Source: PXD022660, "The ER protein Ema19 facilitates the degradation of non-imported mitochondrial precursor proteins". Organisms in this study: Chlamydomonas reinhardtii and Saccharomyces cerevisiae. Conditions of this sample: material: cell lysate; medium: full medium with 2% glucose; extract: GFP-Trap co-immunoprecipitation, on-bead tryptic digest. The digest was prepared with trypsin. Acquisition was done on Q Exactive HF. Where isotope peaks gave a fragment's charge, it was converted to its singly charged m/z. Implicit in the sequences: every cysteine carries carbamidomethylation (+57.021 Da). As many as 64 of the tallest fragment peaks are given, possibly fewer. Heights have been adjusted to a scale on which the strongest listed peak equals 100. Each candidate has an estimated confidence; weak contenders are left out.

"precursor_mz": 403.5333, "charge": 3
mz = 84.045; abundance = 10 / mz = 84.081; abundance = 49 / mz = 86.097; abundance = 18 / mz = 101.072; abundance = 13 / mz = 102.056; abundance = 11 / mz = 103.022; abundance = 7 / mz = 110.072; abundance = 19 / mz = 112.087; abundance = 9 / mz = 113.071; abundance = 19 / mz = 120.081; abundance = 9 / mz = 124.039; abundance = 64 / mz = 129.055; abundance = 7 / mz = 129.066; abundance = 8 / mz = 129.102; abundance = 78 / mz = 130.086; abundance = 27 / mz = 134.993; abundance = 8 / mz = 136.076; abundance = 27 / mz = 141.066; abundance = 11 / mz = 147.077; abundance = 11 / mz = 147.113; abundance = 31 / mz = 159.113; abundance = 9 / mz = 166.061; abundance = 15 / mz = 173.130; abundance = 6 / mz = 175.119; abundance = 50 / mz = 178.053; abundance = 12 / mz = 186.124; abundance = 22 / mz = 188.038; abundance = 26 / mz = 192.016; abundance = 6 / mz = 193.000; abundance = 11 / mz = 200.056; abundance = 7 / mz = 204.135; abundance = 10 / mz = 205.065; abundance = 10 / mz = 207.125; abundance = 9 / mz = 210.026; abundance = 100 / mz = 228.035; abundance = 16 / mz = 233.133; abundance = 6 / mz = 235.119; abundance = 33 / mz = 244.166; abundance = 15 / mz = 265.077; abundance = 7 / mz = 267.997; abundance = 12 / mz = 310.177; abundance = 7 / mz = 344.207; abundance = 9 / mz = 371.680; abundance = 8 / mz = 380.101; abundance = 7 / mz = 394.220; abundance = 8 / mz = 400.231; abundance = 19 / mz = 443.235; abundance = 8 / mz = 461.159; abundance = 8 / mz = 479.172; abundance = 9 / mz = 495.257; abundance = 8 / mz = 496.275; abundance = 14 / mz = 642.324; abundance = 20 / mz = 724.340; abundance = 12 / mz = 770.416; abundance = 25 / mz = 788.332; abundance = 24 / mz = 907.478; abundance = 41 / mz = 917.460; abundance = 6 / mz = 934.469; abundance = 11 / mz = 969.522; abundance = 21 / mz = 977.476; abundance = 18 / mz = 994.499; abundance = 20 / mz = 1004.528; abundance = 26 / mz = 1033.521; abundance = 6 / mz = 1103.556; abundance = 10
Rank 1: GM(ox)PHKFYQGK - high, 99%
Modifications: oxidation on M2
Calculated monoisotopic mass: 1207.5808 Da
Matched intensity: 37%
Cleavages seen: 7 of 9
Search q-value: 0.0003
Stretches of unproven order: G1-M2, Y7-Q8
Fragment annotation: 84.045: imm(Q-17); 84.081: imm(K-17); 101.072: imm(Q); 110.072: imm(H); 120.081: imm(F); 129.102: y1-18; 130.086: y1-17; 136.076: imm(Y); 141.066: b2-64; 147.113: y1; 186.124: y2-18; 204.135: y2; 205.065: b2; 495.257: y4; 642.324: y5; 770.416: y6; 907.478: y7; 1004.528: y8